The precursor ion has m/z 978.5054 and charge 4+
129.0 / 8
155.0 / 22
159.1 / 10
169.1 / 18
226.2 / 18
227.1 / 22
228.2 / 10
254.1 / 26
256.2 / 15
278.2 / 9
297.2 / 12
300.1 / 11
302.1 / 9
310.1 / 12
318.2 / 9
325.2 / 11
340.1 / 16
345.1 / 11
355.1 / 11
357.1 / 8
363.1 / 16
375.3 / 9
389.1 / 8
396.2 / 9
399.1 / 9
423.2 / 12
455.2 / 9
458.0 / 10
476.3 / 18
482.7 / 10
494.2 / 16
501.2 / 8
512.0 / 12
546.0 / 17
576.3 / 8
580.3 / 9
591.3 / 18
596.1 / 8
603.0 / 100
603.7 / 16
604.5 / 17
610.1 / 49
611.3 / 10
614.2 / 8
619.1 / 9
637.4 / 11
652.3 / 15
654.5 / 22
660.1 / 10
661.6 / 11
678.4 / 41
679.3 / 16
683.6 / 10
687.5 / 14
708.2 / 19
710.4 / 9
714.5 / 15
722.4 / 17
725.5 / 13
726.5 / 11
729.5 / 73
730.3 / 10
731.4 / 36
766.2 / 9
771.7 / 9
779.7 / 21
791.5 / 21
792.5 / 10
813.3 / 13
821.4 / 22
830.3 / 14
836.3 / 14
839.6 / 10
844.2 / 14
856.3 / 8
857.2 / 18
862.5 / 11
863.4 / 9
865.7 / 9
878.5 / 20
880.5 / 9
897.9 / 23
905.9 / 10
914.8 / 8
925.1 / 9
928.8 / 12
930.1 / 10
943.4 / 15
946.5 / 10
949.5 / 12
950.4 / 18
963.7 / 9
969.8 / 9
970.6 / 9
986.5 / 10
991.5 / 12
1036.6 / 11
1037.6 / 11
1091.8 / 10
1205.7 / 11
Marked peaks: 363.1 is y3 +TSR; 476.3 is y4 +L; 591.3 is y5 +D; 678.4 is y6 +S; 791.5 is y7 +L; 862.5 is y8 +A; 949.5 is y9 +S; 1036.6 is y10 +S; 603.0 is y12^2 +PA; 729.5 is y15^2 +PGV; 928.8 is y19^2; 1091.8 is y22^2 +PQT; 375.3 is b3 +KVF; 714.5 is b7; 991.5 is b10 +GGY; 546.0 is b11^2 +V; 610.1 is b12^2 +Q; 679.3 is y6 13C; 792.5 is y7 13C
Candidates, best first:
* KVFPNGAGGYVQPEITAPQTQAQAPGVPASSALSDLTSR (confidence 0.99)
PTMs: none | Calculated mass: 3909.9861 Da | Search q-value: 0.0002 | Neutral mass: 3909.992 Da

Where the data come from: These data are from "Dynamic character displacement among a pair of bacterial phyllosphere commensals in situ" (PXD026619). Species listed for the study: Rhizobium sp. Leaf68 and Sphingomonas sp. Leaf257. Two leaf commensal bacteria, Sphingomonas Leaf257 and Rhizobium Leaf68, were recovered from Arabidopsis phyllosphere after mono- or co-colonization and their proteomes compared. Growth on agar served as a reference to in planta conditions. The aim was to test whether co-occurrence shifts proteome allocation. The protease here was trypsin. Spectra from Orbitrap Fusion, fragmentation method HCD. The fragment scans are low resolution (about ±0.5 m/z).